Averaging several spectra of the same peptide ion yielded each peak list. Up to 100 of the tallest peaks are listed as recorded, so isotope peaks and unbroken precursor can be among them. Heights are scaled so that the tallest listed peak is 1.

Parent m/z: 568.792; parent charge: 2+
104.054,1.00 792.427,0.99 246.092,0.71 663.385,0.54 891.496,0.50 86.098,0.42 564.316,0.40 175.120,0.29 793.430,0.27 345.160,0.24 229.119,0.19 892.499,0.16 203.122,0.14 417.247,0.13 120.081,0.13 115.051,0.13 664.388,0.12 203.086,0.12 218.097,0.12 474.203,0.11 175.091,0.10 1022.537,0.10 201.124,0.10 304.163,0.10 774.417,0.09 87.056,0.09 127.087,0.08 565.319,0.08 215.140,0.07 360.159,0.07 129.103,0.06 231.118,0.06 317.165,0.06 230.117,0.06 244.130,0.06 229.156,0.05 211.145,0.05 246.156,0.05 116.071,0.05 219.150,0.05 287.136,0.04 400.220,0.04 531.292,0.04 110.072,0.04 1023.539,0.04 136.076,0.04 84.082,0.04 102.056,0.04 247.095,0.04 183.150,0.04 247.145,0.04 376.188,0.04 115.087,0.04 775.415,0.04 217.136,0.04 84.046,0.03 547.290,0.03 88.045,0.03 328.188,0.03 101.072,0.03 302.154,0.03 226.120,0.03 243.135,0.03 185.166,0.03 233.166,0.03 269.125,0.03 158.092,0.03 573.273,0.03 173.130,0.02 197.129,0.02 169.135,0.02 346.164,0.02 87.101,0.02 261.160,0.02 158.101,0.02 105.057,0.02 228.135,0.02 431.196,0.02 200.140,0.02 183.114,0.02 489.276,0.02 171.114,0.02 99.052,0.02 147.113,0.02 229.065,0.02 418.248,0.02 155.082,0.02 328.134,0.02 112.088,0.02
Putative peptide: [+43.0058]-AMVEVFLER
How sure: 99%
Other candidates: -
Molecular formula: C50H81N13O15S
Intensity explained: 85%
Source protein: Serine hydroxymethyltransferase (glyA, P0A825)
Taxon: Escherichia coli
Matched peaks:
| m/z | ion |
|---|---|
| 104.054 | imm. M |
| 792.427 | y6 |
| 246.092 | b2 |
| 663.385 | y5 |
| 891.496 | y7 |
| 86.098 | imm. L/I |
| 564.316 | y4 |
| 175.120 | y1 |
| 793.430 | y6 iso1 |
| 345.160 | b3 |
| 229.119 | VE internal |
| 892.499 | y7 iso1 |
| 203.122 | MV-CO internal |
| 417.247 | y3 |
| 120.081 | imm. F |
| 115.051 | b1 |
| 664.388 | y5 iso1 |
| 218.097 | a2 |
| 474.203 | b4 |
| 1022.537 | y8 |
| 201.124 | VE-CO internal |
| 304.163 | y2 |
| 774.417 | y6-H2O |
| 87.056 | a1 |
| 565.319 | y4 iso1 |
| 215.140 | LE-CO internal |
| 360.159 | MVE internal |
| 231.118 | MV internal |
| 317.165 | a3 |
| 219.150 | VF-CO internal |
| 287.136 | y2-NH3 |
| 400.220 | y3-NH3 |
| 1023.539 | y8 iso1 |
| 102.056 | imm. E |
| 247.095 | b2 iso1 |
| 247.145 | VF internal |
| 376.188 | EVF internal |
| 775.415 | y6-H2O iso1 |
| 84.046 | imm. E-H2O |
| 547.290 | y4-NH3 |
| 328.188 | VEV internal |
| 243.135 | LE internal |
| 233.166 | FL-CO internal |
| 158.092 | y1-NH3 |
| 573.273 | b5 |
| 346.164 | b3 iso1 |
| 87.101 | imm. L/I iso1 |
| 261.160 | FL internal |
| 105.057 | imm. M iso1 |
| 489.276 | EVFL internal |
| 418.248 | y3 iso1 |
| 112.088 | imm. R-NH3 |

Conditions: The biological material was derived from Escherichia coli. Fragmentation mode: HCD.